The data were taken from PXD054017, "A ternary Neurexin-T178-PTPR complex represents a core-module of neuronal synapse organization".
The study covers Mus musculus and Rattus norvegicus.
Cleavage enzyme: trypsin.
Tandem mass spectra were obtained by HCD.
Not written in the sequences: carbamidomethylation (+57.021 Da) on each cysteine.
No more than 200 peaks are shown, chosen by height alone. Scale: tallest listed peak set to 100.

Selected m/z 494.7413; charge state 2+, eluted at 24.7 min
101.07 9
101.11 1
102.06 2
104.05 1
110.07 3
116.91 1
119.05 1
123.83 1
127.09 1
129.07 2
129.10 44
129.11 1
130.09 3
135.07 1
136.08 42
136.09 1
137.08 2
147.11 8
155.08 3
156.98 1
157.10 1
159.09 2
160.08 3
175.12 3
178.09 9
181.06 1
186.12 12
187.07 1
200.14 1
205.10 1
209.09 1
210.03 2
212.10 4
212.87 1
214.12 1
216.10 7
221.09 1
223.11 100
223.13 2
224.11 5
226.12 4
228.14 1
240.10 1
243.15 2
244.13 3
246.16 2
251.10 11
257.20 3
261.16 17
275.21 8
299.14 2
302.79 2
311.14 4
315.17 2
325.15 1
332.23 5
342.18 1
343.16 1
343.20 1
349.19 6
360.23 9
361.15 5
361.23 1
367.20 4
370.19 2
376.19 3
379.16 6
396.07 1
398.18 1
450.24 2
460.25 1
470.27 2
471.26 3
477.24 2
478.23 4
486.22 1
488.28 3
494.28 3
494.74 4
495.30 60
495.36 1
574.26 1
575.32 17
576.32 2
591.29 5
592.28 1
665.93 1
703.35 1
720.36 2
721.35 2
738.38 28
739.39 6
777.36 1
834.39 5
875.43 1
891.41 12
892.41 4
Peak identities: y1 +K (147.11), y2 +N (261.16), y3 +V (360.23), y4 +Q (488.28), y5 +S (575.32), y6 +Y (738.38), b2 +SY (251.10), y1-H2O (129.10), y1-NH3 (130.09), y2-H2O (243.15), y2-NH3 (244.13), y3-NH3 (343.20), y4-H2O (470.27), y4-NH3 (471.26), y6-NH3 (721.35), a2 (223.11), int VN-CO (186.12), int QV-CO (200.14), int VN (214.12), int SQ (216.10), int QV (228.14), int SQV (315.17), int QVN (342.18), int YSQ-H2O (361.15), int YSQ (379.16), int YSQV (478.23), Q immonium (101.07), K immonium (101.11), Y immonium (136.08), Y immonium M+1 (137.08), a2 M+1 (224.11), y3 M+1 (361.23), y5 M+1 (576.32), y6 M+1 (739.39)
Best hit: SYYSQVNK, probability 99%
Modifications: none | Molecular formula: C44H65N11O15 | Explained intensity: 64% | Cleavages seen: 6 of 7